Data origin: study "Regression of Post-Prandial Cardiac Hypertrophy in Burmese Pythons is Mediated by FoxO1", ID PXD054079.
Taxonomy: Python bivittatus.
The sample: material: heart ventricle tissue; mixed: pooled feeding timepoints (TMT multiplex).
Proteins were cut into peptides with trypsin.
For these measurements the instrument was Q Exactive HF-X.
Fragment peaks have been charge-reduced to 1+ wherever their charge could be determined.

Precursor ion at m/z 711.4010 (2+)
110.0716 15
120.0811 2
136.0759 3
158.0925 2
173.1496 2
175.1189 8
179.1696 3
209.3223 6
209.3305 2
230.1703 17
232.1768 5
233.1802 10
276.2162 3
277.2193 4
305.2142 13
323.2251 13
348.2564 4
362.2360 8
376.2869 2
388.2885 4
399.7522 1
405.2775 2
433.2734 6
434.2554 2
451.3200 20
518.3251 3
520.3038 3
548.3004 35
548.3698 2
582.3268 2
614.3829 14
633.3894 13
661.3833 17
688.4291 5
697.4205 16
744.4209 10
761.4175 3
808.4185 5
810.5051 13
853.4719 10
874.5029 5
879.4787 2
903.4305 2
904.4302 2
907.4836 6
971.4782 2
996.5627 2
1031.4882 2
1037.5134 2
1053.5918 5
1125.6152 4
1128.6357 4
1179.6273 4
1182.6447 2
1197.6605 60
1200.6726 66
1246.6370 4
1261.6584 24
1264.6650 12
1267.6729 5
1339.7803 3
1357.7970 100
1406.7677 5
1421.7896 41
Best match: [+304.2071]-GADIM[+15.9949]YK[+304.2071], 0.99
PTMs: a TMTpro tag on the N-terminus, oxidation on M5 and a TMTpro tag on K7; Elemental formula: C51[13C]14H106N10[15N]4O18S; Calculated monoisotopic mass: 1420.7881 Da; Explained intensity: 35%; Cleavages seen: 6 of 6; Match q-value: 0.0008; Protein match: ADP/ATP translocase (SLC25A4, A0A9F2KVX0); Position in protein: 246-252; Observed mass: 1420.787 Da
Fragment assignments: y1 at 451.3200; y2 at 614.3829; y3 at 761.4175; y4 at 874.5029; b1 at 362.2360; b2 at 433.2734; b3 at 548.3004; b4 at 661.3833; b5 at 808.4185; b6 at 971.4782; y3-CH4SO at 697.4205; y4-CH4SO at 810.5051; y6-CH4SO at 996.5627; b5-CH4SO at 744.4209; b6-CH4SO at 907.4836; a2 at 405.2775; a3 at 520.3038; a4 at 633.3894; parent at 1421.7896; imm Y at 136.0759; cleaved tag at 305.2142